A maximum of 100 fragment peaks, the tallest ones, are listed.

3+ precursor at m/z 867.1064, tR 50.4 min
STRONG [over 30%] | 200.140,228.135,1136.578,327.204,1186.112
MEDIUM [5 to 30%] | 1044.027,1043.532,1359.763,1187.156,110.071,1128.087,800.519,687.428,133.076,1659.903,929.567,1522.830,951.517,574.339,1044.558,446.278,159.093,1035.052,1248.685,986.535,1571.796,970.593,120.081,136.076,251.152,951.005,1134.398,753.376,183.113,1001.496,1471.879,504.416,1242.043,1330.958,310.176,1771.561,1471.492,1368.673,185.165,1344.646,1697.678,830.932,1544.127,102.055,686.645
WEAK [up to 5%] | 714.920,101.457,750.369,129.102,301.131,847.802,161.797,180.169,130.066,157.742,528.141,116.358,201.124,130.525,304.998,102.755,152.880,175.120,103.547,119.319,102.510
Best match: NLVWNAGALHYSDEVEIIQGLTR picked at isotope +1
Confidence: 0.85
Runners-up: none of these, 0.15
Mods: none
Theoretical neutral mass: 2597.3238 Da
Intensity explained: 61%
Bond coverage: 10 of 22
Measured neutral mass: 2598.297 Da (M+1 peak)
Matched peaks: 175.120 y1; 446.278 y4; 574.339 y5; 687.428 y6; 800.519 y7; 951.005 y17^2; 986.535 y18^2; 1043.532 y19^2; 1136.578 y20^2; 1186.112 y21^2; 228.135 b2; 327.204 b3; 753.376 y13-17^2; 1128.087 y20-17^2; 310.176 b3-17; 200.140 a2; 251.152 internal LH; 301.131 internal WN; 102.055 Imm-E; 110.071 Imm-H; 136.076 Imm-Y; 159.093 Imm-W; 1044.027 y19^2 iso1

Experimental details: Species sampled: Homo sapiens. The proteins underwent trypsin digestion. Dissociation method: HCD.